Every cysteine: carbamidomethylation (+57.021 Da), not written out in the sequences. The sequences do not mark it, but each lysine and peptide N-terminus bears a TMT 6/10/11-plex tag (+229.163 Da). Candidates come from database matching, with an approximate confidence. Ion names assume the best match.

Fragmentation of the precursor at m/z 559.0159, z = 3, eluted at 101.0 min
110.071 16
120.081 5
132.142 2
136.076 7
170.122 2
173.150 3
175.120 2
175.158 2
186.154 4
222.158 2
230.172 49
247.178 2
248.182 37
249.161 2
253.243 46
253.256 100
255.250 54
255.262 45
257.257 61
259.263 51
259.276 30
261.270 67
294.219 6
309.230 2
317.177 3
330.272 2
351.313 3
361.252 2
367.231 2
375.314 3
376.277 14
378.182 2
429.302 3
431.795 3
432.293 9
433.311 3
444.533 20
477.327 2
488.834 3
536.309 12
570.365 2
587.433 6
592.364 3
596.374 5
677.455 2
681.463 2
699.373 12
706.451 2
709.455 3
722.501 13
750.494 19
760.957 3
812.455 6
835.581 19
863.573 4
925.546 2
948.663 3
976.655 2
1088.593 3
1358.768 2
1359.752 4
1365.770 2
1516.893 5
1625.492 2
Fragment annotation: {"376.277": "y1 +K", "536.309": "y2 +C", "699.373": "y3 +Y", "812.455": "y4 +I", "925.546": "y5 +I", "1088.593": "y6 +Y", "587.433": "b1 +K", "294.219": "b1++", "750.494": "b2 +Y", "863.573": "b3 +I", "432.293": "b3++", "976.655": "b4 +I", "488.834": "b4++", "570.365": "b5++ +Y", "722.501": "a2", "835.581": "a3", "948.663": "a4", "136.076": "immonium Y", "230.172": "cleaved tag"}
Best match: KYIIYCK
Confidence: 99%
Theoretical neutral mass: 1674.0147 Da | Explained intensity: 24% | Bond coverage: 6 of 6 | From protein: DNA replication licensing factor MCM2 (MGAL_10B053818, A0A8B6EC17) | Species: Mytilus galloprovincialis

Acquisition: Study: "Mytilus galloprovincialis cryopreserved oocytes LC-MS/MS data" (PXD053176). Source species: Mytilus galloprovincialis. Sample conditions: material: oocytes; multiplexed conditions: seawater control, DMSO 1.5 M, ethylene glycol 1.5 M, each cryoprotectant with flash freezing or monitored slow freezing; fraction: 8. Digested with trypsin. For these measurements the instrument was LTQ Orbitrap Elite.